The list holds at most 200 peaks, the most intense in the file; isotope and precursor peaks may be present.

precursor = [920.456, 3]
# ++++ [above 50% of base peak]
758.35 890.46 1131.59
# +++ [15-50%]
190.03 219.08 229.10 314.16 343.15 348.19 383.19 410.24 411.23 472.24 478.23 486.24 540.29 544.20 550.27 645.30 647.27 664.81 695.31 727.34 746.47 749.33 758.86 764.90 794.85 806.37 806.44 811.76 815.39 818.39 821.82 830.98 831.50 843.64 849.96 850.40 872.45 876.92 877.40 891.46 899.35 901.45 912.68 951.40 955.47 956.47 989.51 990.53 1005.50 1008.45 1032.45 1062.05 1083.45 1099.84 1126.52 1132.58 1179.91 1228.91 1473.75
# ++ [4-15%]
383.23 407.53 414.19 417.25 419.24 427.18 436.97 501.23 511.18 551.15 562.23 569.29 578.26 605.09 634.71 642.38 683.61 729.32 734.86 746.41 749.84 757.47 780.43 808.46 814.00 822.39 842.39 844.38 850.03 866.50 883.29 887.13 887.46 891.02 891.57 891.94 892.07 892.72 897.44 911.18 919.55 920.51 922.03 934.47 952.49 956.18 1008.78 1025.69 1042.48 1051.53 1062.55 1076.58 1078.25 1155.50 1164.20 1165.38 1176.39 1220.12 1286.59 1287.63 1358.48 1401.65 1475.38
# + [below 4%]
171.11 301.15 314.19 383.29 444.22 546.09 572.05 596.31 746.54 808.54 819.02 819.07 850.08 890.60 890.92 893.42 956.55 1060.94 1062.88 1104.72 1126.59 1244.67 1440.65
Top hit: (carb)-HSQDLAFLSMLNDIAAVPATAMPFR, very weak
Peak annotations: 890.46: y8 | 758.35: b13(2+) | 1131.59: y11 | 478.23: b8(2+) | 850.40: b15(2+) | 695.31: b6 | 989.51: y9 | 877.40: b16-NH3(2+) | 550.27: y4 | 806.37: b14-NH3(2+) | 872.45: y8-H2O | 956.47: b8 13C | 955.47: b8 | 1473.75: y14 | 348.19: int. FLS | 876.92: b16-H2O(2+) | 749.33: b13-H2O(2+) | 1155.50: b10-H2O | 749.84: b13-H2O(2+) 13C | 578.26: b10-H2O(2+) | 842.39: b7 | 1042.48: b9 | 419.24: y3 | 511.18: b4 | 1286.59: b11 | 1244.67: y12

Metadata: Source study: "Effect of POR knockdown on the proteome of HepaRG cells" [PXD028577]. The specimen is from Homo sapiens. Conditions of this sample: strain: HepaRG; material: differentiated HepaRG cells; genotype: vector control. The peptides result from digestion with trypsin. Acquisition instrument: 6550 iFunnel Q-TOF LC/MS.